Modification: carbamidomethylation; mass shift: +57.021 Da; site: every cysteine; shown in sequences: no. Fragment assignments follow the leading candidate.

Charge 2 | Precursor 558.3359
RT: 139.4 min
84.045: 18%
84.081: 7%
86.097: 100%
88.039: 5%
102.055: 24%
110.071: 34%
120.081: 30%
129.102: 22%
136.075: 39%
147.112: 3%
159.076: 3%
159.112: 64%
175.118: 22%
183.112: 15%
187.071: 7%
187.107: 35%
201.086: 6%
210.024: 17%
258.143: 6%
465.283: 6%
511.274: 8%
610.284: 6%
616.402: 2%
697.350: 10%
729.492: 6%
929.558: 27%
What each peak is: 147.112 [y1], 616.402 [y5], 729.492 [y6], 929.558 [y8], 465.283 [y8++], 187.107 [b2], 258.143 [b3], 129.102 [y1-H2O], 159.112 [a2], 201.086 [int AE], 84.045 [imm E-H2O], 84.081 [imm K-NH3], 86.097 [imm L/I], 102.055 [imm E]
Leading candidate: SVAELVEKLK
Assignment confidence: near certain, 99%
Monoisotopic mass: 1114.6598 Da
Precursor error: -2.3 ppm
Intensity explained: 62%
Protein match: Electron transfer flavoprotein subunit beta (etfB, Q88F96)
Protein's organism: Pseudomonas putida

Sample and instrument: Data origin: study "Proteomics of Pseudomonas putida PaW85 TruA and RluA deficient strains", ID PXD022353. The sample was prepared from Pseudomonas putida KT2440. Sample details: strain: PaW85 (KT2440 isogenic); material: whole cells; genotype: rluA deletion; medium: M9 glucose + casamino acids; time: mid-log phase. Protease used: trypsin. Run on LTQ Orbitrap XL.